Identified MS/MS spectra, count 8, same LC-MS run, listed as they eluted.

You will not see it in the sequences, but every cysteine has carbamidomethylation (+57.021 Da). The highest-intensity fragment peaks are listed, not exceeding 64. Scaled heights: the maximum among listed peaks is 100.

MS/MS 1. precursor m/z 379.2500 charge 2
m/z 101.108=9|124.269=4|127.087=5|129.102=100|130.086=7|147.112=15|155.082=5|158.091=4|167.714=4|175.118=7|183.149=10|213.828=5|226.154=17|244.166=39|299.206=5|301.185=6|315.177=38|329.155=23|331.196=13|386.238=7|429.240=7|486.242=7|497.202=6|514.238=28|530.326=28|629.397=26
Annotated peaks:
101.108,a1+
129.102,y1-H2O+
130.086,y1-NH3+
147.112,y1+
226.154,y2-H2O+
244.166,y2+
299.206,b3+
331.196,y3+
386.238,internal VAKS
530.326,y5+
629.397,y6+
Ranked matches:
  KVAKSPK (0.99)
Mass error: -0.4 ppm; Precursor neutral mass: 756.485 Da

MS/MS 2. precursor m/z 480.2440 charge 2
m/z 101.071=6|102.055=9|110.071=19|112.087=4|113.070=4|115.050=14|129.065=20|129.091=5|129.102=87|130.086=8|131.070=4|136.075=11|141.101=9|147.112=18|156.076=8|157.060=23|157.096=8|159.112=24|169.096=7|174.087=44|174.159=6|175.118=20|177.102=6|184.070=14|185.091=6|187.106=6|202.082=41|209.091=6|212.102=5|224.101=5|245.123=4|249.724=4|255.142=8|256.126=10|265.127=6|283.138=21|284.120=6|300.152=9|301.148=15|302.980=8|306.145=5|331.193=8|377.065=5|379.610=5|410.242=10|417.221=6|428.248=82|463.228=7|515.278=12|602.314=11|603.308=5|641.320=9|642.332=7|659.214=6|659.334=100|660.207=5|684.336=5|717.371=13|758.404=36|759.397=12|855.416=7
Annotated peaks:
129.102,y1-H2O+
130.086,y1-NH3+
147.112,y1+
157.096,internal VG
159.112,internal SV-CO
169.096,internal SV-H2O
174.087,a2+
184.070,b2-H2O+
185.091,internal SP
187.106,internal SV
202.082,b2+
283.138,b3-H2O+
284.120,b3-NH3+
301.148,b3+
331.193,y3+
410.242,y4-H2O+
428.248,y4+
515.278,y5+
602.314,y6+
641.320,y7-H2O+
659.334,y7+
758.404,y8+
Ranked matches:
  NSVGSSPPSK (0.99)
Mass error: +1.5 ppm; Taxon: Homo sapiens; Precursor neutral mass: 958.473 Da

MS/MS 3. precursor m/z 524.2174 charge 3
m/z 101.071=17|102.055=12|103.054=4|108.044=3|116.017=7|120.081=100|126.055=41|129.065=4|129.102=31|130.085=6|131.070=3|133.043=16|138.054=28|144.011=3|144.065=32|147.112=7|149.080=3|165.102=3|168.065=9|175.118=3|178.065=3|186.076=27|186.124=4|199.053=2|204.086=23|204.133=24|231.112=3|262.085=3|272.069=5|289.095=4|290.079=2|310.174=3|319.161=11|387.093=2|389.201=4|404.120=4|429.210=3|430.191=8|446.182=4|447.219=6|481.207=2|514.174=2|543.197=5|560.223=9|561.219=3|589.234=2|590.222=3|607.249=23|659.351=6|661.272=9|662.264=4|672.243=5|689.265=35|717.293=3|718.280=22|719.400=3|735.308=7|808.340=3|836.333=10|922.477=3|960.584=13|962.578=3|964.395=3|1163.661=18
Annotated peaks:
101.071,Imm-Q
102.055,Imm-E
120.081,Imm-F
129.102,y1-H2O+
130.085,y1-NH3+
133.043,a1+
147.112,y1+
186.124,y2-H2O+
204.133,y2+
262.085,a2+
272.069,b2-H2O+
289.095,internal QC
290.079,b2+
319.161,y3+
404.120,internal CQD
429.210,y4-H2O+
430.191,y4-NH3+
446.182,b3+
447.219,y4+
543.197,b4-NH3+
560.223,b4+
589.234,y5-H2O+
590.222,y5-NH3+
607.249,y5+
661.272,a5+
672.243,b5-NH3+
689.265,b5+
717.293,y6-H2O+
718.280,y6-NH3+
735.308,y6+
808.340,a6+
836.333,b6+
964.395,b7+
Ranked matches:
  CERNEFQCQDGK (0.99)
Mass error: +0.2 ppm; Taxon: Homo sapiens; Precursor neutral mass: 1569.630 Da

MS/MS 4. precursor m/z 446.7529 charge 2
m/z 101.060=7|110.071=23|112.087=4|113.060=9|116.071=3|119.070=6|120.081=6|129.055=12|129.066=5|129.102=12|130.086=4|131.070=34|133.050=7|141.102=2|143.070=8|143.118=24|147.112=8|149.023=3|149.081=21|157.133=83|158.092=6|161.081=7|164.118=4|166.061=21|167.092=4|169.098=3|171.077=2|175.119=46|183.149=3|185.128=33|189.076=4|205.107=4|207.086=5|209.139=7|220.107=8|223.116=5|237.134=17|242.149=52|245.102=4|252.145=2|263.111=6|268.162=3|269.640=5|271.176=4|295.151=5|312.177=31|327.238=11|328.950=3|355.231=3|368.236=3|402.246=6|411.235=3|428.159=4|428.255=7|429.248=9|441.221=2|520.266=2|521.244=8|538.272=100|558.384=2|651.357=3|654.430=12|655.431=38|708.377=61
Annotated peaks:
110.071,Imm-H
112.087,Imm-R-NH3
157.133,a2+
158.092,y1-NH3+
175.119,y1+
185.128,b2+
242.149,b3+
268.162,internal GIP
269.640,y4++
295.151,y2-NH3+
312.177,y2+
327.238,a4+
355.231,b4+
411.235,y7++
441.221,y3+
520.266,y4-H2O+
521.244,y4-NH3+
538.272,y4+
651.357,y5+
708.377,y6+
Ranked matches:
  AIGIPEHR (0.99)
Mass error: -1.6 ppm; Taxon: Homo sapiens; Precursor neutral mass: 891.491 Da

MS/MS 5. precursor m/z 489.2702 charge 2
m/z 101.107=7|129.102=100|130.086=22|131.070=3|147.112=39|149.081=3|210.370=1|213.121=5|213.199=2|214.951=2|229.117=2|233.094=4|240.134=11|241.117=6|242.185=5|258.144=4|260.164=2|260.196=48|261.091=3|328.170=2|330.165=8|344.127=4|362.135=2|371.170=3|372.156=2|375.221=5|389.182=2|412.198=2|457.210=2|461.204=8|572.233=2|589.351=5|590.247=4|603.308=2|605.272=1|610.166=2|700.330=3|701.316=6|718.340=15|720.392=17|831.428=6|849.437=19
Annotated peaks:
101.107,a1+
129.102,y1-H2O+
130.086,y1-NH3+
147.112,y1+
229.117,internal LD
233.094,internal MT
240.134,b2-H2O+
241.117,b2-NH3+
242.185,y2-H2O+
258.144,b2+
260.196,y2+
261.091,internal EM
330.165,internal TLD
344.127,internal EMT-H2O
362.135,internal EMT
371.170,b3-H2O+
372.156,b3-NH3+
375.221,y3+
389.182,b3+
461.204,internal MTLD
589.351,y5+
603.308,b5+
700.330,b6-H2O+
701.316,b6-NH3+
718.340,b6+
720.392,y6+
831.428,b7+
849.437,y7+
Ranked matches:
  KEMTLDLK (0.99)
Mass error: -0.5 ppm; Taxon: Homo sapiens; Precursor neutral mass: 976.526 Da

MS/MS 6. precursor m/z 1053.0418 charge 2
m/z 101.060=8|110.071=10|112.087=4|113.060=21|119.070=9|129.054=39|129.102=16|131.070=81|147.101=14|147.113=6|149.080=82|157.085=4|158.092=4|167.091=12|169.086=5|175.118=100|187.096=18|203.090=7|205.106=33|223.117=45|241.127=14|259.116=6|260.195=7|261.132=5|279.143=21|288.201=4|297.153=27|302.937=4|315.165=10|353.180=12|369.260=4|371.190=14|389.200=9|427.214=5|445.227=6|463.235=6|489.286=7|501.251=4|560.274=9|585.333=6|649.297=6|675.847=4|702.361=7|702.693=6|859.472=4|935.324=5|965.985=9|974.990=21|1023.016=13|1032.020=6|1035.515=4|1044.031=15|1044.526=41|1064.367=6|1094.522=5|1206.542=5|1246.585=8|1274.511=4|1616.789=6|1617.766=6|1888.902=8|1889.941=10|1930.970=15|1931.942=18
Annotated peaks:
112.087,Imm-R-NH3
158.092,y1-NH3+
175.118,y1+
353.180,internal EQL-H2O
369.260,b3+
371.190,internal EQL
489.286,y4+
585.333,b5+
859.472,y7+
965.985,b16++
1044.031,precursor-H2O++
1044.526,precursor-NH3++
1246.585,b10+
1616.789,b13+
1930.970,b16+
Ranked matches:
  IVRSEQEFQEQLESARR (0.90)
Mass error: +1.4 ppm; Taxon: Homo sapiens; Precursor neutral mass: 2104.069 Da

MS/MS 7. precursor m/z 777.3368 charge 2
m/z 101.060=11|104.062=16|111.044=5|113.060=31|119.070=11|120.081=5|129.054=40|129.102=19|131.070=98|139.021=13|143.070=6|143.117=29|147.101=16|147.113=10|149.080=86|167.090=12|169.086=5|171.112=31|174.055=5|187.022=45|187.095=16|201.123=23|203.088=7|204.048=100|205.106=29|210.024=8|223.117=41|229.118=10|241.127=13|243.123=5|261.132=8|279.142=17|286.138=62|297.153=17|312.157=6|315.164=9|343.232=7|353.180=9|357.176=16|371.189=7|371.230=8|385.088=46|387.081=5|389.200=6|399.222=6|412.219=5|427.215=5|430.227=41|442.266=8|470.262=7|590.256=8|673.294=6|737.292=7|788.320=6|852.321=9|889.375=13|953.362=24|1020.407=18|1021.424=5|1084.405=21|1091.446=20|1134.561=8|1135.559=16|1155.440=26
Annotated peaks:
129.102,y1-H2O+
143.117,a2+
147.113,y1+
171.112,b2+
286.138,b3+
315.164,y3-H2O+
371.230,a4+
399.222,b4+
412.219,y4-H2O+
430.227,y4+
442.266,a5+
470.262,b5+
590.256,y5+
673.294,y6-CH4SO+
737.292,y6+
788.320,y7-CH4SO+
852.321,y7+
953.362,y8+
1020.407,y9-CH4SO+
1084.405,y9+
1091.446,y10-CH4SO+
1155.440,y10+
Ranked matches:
  GLDIAMTDM(ox)CPGEK (0.99)
Mass error: +1.2 ppm; Taxon: Homo sapiens; Precursor neutral mass: 1552.659 Da

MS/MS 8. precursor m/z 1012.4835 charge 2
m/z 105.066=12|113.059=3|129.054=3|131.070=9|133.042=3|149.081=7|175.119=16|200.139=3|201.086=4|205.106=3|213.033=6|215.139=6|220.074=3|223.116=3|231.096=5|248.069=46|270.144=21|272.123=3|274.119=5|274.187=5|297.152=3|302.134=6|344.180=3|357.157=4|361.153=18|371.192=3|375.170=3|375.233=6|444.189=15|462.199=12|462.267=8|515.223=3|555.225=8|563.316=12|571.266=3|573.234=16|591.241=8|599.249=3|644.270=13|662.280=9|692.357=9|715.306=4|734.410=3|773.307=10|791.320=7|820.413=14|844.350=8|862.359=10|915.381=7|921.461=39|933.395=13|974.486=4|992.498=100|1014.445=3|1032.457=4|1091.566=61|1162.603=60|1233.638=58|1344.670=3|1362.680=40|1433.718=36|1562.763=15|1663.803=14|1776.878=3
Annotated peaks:
133.042,Imm-C(cam)
175.119,y1+
201.086,internal EA
215.139,internal LT
220.074,a2+
231.096,internal TE
248.069,b2+
272.123,internal AEA
274.119,internal CL
274.187,y2+
302.134,internal TEA
344.180,internal LTE
357.157,internal CLT-H2O
361.153,b3+
371.192,internal EAAV
375.170,internal CLT
375.233,y3+
444.189,b4-H2O+
462.199,b4+
462.267,y4+
563.316,y5+
573.234,b5-H2O+
591.241,b5+
644.270,b6-H2O+
662.280,b6+
692.357,y6+
773.307,b7-H2O+
791.320,b7+
820.413,y7+
844.350,b8-H2O+
862.359,b8+
915.381,b9-H2O+
921.461,y8+
933.395,b9+
974.486,y9-H2O+
992.498,y9+
1014.445,b10-H2O+
1032.457,b10+
1091.566,y10+
1162.603,y11+
1233.638,y12+
1344.670,y13-H2O+
1362.680,y13+
1433.718,y14+
1562.763,y15+
1663.803,y16+
1776.878,y17+
Ranked matches:
  SCLTEAEAAVATQETSTVR (0.99)
Mass error: -0.2 ppm; Taxon: Homo sapiens; Precursor neutral mass: 2022.952 Da

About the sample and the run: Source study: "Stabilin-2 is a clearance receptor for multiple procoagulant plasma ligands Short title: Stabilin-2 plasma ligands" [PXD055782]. This sample is of Homo sapiens origin. Sample conditions: material: cultured cells incubated with human plasma; treatment: human plasma and biotin (TurboID proximity labeling); extract: streptavidin pull-down of biotinylated proteins. The protease here was trypsin. The instrument in this experiment was Q Exactive; ions were fragmented by HCD.